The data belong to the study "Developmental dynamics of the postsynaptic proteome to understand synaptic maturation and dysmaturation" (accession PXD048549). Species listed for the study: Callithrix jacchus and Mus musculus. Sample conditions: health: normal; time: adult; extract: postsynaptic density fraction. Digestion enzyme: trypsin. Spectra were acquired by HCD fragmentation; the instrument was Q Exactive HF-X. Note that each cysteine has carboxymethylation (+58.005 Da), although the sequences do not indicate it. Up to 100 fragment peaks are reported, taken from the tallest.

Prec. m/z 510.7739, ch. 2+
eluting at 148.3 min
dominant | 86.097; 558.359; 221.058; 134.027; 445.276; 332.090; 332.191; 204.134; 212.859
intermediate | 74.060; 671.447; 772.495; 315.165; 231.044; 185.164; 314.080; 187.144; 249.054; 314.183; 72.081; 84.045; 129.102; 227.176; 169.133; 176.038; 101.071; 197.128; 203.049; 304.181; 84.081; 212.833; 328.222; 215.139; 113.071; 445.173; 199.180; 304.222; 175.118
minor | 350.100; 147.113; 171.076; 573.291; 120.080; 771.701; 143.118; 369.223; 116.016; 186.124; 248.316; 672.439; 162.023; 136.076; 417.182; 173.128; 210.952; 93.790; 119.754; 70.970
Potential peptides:
* CSTILLQGK, probability 99%
Mods: only the fixed ones | Molecular formula: C43H77N11O15S | Calculated mass: 1019.5321 Da | Precursor error: +1.1 ppm | Intensity explained: 74% | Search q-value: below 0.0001 | Protein: Sodium/potassium-transporting ATPase subunit alpha (ATP1A3, A0A5F4W2R4) | Location: 535-543 | Order taken from the database: C1-S2
Annotation: {"imm(L/I)": 86.097, "y5": 558.359, "a2": 221.058, "a1": 134.027, "y4": 445.276, "b3-H2O": 332.090, "y3": 332.191, "y2": 204.134, "imm(T)": 74.060, "y6": 671.447, "y7": 772.495, "y3-NH3": 315.165, "b2-H2O": 231.044, "internal TI-CO": 187.144, "b2": 249.054, "y3-H2O": 314.183, "imm(Q-NH3)": 84.045, "y1-H2O": 129.102, "internal IL": 227.176, "imm(Q)": 101.071, "internal TI-H2O": 197.128, "imm(K-NH3)": 84.081, "internal TIL": 328.222, "internal TI": 215.139, "b4-H2O": 445.173, "internal IL-CO": 199.180, "b3": 350.100, "y1": 147.113, "y2-H2O": 186.124}